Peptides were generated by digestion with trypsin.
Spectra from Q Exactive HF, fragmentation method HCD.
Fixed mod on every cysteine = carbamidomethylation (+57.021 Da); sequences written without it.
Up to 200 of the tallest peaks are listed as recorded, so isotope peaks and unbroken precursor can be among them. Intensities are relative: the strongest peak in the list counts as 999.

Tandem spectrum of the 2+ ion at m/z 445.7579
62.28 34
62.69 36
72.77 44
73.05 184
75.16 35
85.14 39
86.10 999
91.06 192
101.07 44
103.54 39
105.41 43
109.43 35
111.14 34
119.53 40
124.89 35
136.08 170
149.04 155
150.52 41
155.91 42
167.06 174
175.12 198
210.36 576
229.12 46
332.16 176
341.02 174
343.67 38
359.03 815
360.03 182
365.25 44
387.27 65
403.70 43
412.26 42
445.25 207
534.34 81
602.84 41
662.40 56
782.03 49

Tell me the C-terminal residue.
Arginine, R.

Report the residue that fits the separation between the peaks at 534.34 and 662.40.
The distance between the peaks is 128.06, which fits the residue mass of glutamine (Q), 128.06.

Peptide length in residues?
7 residues long.

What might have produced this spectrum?
IDQFLVR - near certain

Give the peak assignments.
y_1 175.12
y_3 387.27
y_4 534.34
y_5 662.40
b_2 229.12
imm(L/I) 86.10
imm(Q) 101.07

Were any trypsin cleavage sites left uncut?
Missed sites: 0.

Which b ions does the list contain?
b2.